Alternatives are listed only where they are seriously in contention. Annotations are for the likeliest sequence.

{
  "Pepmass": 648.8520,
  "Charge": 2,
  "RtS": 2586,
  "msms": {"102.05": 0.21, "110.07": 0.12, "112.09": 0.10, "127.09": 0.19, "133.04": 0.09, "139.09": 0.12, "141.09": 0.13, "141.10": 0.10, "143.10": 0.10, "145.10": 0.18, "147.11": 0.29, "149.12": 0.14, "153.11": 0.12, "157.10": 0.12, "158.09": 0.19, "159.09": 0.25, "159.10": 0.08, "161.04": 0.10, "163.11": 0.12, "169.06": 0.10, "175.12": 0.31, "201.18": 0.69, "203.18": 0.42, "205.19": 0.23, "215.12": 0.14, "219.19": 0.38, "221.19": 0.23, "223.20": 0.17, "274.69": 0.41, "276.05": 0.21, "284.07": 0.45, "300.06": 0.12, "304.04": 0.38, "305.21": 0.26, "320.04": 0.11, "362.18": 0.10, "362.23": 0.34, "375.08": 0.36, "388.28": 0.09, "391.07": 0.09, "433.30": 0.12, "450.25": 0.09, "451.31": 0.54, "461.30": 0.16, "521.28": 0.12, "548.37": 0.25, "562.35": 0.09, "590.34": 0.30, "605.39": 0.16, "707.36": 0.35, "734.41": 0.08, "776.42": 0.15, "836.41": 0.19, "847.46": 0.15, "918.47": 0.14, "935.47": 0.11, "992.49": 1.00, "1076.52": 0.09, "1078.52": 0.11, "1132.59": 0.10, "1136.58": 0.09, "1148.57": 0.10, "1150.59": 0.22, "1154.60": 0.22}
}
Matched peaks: 102.05 [imm. E] | 112.09 [imm. R-NH3] | 158.09 [y1-NH3] | 159.09 [imm. W] | 175.12 [y1] | 215.12 [y2-NH3] | 362.18 [y3-NH3] | 362.23 [b1] | 433.30 [a2] | 450.25 [y4] | 461.30 [b2] | 521.28 [y5] | 562.35 [a3] | 590.34 [b3] | 707.36 [y6] | 776.42 [b4] | 836.41 [y7] | 847.46 [b5] | 935.47 [y8]
First choice: [iTRAQ8plex]-GVEWAAFGR
Conf.: almost certain, 99%
Next best: none in contention
Theoretical neutral mass: 1295.6929 Da | Intensity explained: 26% | Bonds covered: 6 of 8 | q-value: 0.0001 | Source protein: Elongator complex protein 2 (ELP2, A0A8C2S6E5) | Location: 212-220 | Protein's organism: Capra hircus | Neutral mass: 1295.689 Da | Stretches of unproven order: A6-G8

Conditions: Organism(s): Capra hircus. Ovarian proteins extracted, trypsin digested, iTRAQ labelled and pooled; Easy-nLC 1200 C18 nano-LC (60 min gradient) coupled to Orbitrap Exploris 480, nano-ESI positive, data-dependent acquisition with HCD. Recorded for this sample: strain: Anhui white goat; material: ovary; itraq mix: prepubertal and pubertal ovaries. The protease used was trypsin.